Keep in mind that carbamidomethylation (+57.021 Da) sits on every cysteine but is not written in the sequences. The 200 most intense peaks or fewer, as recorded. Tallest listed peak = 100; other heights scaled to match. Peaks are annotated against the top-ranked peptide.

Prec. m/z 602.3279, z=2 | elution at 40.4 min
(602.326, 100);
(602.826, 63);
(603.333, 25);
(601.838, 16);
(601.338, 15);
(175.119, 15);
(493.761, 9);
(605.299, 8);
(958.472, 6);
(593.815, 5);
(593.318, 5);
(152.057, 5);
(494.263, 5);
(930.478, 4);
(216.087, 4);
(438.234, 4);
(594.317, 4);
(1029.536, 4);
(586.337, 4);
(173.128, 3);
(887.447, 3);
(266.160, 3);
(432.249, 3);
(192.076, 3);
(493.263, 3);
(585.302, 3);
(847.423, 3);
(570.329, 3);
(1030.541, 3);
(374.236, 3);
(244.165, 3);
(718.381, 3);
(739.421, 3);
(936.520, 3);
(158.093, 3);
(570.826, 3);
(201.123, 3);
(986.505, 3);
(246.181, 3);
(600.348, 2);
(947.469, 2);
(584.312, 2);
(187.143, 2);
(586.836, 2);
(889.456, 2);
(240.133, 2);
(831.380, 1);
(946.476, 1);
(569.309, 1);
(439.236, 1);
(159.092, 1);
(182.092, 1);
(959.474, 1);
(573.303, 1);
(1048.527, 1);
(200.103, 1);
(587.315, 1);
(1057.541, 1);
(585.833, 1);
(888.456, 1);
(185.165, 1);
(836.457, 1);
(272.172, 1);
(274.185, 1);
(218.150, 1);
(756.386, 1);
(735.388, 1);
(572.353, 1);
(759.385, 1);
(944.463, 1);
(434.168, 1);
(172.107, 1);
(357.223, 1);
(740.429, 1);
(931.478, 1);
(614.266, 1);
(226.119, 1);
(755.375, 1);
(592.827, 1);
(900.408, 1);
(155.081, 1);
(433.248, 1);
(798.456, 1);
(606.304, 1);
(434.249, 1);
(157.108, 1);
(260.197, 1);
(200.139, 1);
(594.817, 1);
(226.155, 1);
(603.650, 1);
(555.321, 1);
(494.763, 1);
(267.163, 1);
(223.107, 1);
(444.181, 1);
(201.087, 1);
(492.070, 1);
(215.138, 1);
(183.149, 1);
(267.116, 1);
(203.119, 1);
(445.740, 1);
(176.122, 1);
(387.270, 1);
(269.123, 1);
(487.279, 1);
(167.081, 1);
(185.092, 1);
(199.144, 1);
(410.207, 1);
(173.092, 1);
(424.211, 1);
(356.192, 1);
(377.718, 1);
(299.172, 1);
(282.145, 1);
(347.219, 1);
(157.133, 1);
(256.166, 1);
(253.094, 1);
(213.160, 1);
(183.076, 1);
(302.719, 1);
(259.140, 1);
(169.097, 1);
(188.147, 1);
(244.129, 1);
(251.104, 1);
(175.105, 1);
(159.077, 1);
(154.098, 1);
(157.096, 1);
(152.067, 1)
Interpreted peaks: 175.119 is y1, 605.299 is y6, 718.381 is y7, 847.423 is y8, 424.211 is y8^2, 201.123 is b2, 357.223 is b3, 798.456 is b7, 1029.536 is b10, 157.108 is y1-18, 158.093 is y1-17, 986.505 is y9-17, 493.263 is y9-18^2, 493.761 is y9-17^2, 173.128 is a2, 593.318 is parent-18^2, 593.815 is parent-17^2, 602.326 is parent^2, 176.122 is y1 isotope, 494.263 is y9-17^2 isotope, 494.763 is y9-17^2 2nd isotope, 594.317 is parent-17^2 isotope, 594.817 is parent-17^2 2nd isotope, 602.826 is parent^2 isotope, 603.333 is parent^2 2nd isotope, 606.304 is y6 isotope, 1030.541 is b10 isotope
Suggested sequence: SLREIAQSSGR
Probability: 0.98
Modified residues: none | Calculated mass: 1202.6367 Da | Explained intensity: 60% | Bonds covered: 6 of 10 | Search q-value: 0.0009 | From protein: Transcriptional regulator, LuxR family/hydrolase, alpha/beta fold family (SPO1388, Q5LTM5) | Observed mass: 1202.641 Da | Stretches of unproven order: S1-L2, A6-Q7, S8-G10

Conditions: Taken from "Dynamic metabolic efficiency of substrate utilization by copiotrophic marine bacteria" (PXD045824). Species in the dataset: Alteromonas macleodii and Ruegeria pomeroyi DSS-3. Sample details: strain: DSS-3; material: cells; medium: glucose + acetate. Peptides were produced with trypsin as the protease. MS used: Orbitrap Fusion.